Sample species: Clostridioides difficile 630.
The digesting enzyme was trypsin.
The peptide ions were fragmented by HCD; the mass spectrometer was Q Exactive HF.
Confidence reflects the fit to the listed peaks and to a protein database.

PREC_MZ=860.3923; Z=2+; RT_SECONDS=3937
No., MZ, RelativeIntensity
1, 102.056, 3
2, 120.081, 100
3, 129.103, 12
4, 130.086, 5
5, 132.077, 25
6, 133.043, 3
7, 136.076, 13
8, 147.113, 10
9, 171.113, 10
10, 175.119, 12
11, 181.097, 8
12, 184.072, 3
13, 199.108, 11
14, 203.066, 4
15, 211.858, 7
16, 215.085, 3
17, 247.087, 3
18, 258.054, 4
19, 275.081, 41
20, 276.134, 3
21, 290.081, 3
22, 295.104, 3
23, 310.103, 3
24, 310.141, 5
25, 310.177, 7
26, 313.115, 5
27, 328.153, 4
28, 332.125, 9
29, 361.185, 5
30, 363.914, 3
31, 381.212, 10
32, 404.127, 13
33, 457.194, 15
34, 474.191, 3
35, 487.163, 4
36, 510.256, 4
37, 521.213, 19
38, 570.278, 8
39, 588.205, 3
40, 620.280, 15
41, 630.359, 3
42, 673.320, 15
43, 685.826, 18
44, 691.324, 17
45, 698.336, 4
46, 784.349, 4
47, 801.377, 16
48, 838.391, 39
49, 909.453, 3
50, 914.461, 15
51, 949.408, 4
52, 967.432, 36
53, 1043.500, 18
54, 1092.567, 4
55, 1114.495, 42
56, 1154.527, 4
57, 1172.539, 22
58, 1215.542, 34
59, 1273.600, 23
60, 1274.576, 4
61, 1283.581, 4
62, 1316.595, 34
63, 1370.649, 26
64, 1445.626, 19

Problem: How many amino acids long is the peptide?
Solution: Residues: 14.

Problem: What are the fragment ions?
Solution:
- 147.113: y1
- 310.177: y2
- 381.212: y3
- 510.256: y4
- 673.320: y5
- 801.377: y6
- 914.461: y7
- 1043.500: y8
- 1172.539: y9
- 1273.600: y10
- 1370.649: y11
- 685.826: y11++
- 203.066: b2
- 129.103: y1-H2O
- 130.086: y1-NH3
- 784.349: y6-NH3
- 1154.527: y9-H2O
- 332.125: b3-H2O
- 310.141: int(PTE-H2O)
- 328.153: int(PTE)
- 457.194: int(PTEE)
- 570.278: int(PTEEI)
- 698.336: int(PTEEIQ)
- 102.056: imm E
- 120.081: imm F
- 136.076: imm Y

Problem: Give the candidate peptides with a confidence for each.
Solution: DSFPTEEIQYEAYK
Confidence in the match: secure, 99%
Looks chimeric with: NC(+57.02)ETTFEFAVC(+57.02)GER, charge 2, m/z 860.36; its peaks: y1 175.119, b2 275.081, y3 361.185, b3 404.127, y4 521.213, y5 620.280, y6 691.324, y7 838.391, y8 967.432, y9 1114.495, y10 1215.542, y11 1316.595